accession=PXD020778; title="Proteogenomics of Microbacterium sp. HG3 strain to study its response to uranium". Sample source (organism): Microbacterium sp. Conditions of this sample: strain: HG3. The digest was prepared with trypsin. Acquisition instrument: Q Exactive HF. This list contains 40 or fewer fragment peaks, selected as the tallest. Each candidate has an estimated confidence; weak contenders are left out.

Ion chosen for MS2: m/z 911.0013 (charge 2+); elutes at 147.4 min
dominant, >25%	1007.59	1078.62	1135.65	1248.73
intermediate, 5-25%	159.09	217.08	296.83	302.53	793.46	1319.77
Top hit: TDVWALGATLYTLLAGR, probability 90%
PTMs: none; Calculated mass: 1819.9832 Da
Annotated peaks: 793.46 is y7, 1007.59 is y9, 1078.62 is y10, 1135.65 is y11, 1248.73 is y12, 1319.77 is y13, 217.08 is b2, 159.09 is imm W